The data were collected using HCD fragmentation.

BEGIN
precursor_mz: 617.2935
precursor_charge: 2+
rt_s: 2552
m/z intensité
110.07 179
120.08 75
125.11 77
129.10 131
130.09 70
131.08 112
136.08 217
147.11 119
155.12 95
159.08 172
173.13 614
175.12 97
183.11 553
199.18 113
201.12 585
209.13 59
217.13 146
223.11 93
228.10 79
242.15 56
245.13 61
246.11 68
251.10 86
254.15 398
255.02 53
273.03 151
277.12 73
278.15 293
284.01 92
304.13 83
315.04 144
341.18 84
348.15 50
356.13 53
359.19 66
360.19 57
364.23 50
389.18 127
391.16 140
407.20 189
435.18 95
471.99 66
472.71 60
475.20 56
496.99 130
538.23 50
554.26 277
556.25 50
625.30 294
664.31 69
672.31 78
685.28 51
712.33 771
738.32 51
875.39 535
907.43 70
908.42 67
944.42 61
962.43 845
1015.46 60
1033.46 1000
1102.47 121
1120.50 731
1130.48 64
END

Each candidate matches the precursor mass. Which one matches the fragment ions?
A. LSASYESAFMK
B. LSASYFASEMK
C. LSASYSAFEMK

Best fit: C

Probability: 0.99
Ion assignments: 147.11 is y1 +K, 278.15 is y2 +M, 407.20 is y3 +E, 554.26 is y4 +F, 625.30 is y5 +A, 712.33 is y6 +S, 875.39 is y7 +Y, 962.43 is y8 +S, 1033.46 is y9 +A, 1120.50 is y10 +S, 201.12 is b2 +LS, 359.19 is b4 +AS, 129.10 is y1-H2O, 130.09 is y1-NH3, 389.18 is y3-H2O, 348.15 is y6-NH3++, 944.42 is y8-H2O, 472.71 is y8-H2O++, 1015.46 is y9-H2O, 183.11 is b2-H2O, 254.15 is b3-H2O, 341.18 is b4-H2O, 173.13 is a2, 131.08 is internal-SA-CO, 159.08 is internal-SA, 223.11 is internal-SY-CO, 228.10 is internal-SAS-H2O, 246.11 is internal-SAS, 251.10 is internal-SY, 277.12 is internal-FE, 435.18 is internal-SAFE, 120.08 is imm. F, 136.08 is imm. Y